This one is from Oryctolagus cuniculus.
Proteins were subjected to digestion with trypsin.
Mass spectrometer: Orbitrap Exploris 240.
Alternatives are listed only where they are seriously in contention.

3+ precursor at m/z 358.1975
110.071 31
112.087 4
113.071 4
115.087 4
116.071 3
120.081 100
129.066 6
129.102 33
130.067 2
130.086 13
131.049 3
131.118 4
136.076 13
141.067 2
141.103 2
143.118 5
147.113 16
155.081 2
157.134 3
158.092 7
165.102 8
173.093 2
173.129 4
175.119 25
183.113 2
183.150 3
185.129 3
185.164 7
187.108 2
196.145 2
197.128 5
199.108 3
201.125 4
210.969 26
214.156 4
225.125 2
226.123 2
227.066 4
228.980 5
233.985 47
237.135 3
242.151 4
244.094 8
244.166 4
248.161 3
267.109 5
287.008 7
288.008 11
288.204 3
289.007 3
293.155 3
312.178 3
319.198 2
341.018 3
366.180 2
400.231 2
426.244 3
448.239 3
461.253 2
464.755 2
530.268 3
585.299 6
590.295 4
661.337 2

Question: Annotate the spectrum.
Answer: 147.11 is y1, 248.16 is y2, 319.20 is y3, 448.24 is y4, 585.30 is y5, 293.16 is y5^2+, 129.10 is y1-H2O, 130.09 is y1-NH3, 116.07 is y2-NH3^2+, 366.18 is VHE internal, 110.07 is imm. H, 120.08 is imm. F

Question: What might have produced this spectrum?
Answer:
* FQIVHEATK (confident)